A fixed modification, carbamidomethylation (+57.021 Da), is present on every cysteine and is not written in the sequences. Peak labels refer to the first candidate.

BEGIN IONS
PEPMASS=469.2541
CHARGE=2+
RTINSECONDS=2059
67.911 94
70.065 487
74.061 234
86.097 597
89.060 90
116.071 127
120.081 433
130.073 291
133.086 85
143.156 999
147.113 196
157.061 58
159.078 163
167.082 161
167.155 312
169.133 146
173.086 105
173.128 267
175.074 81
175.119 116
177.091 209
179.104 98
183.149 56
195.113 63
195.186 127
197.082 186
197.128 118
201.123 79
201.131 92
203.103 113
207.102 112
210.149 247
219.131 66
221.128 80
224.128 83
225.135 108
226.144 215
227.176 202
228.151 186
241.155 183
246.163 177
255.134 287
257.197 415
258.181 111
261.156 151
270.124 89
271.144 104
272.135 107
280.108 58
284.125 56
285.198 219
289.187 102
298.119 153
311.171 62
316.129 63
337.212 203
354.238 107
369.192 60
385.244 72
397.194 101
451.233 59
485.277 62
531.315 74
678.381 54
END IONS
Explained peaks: {"imm. L/I": 86.097, "imm. F": 120.081, "imm. T": 74.061, "y1": 147.113, "b2": 159.078, "y5": 531.315, "y6": 678.381}
Candidates:
1. GTTFDGLVK: probable
Theoretical neutral mass: 936.4916 Da
Error: +2.1 ppm
Intensity explained: 16%
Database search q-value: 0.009
Protein match: NAD-dependent epimerase/dehydratase domain-containing protein (LOC112280526, A0A7I4DCI4)
Observed mass: 936.494 Da

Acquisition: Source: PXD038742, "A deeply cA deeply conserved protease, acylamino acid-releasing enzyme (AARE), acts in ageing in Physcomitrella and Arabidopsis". Conditions of this sample: organism: Physcomitrella patens. The protease used was trypsin. The mass spectrometer used for acquisition was Q Exactive.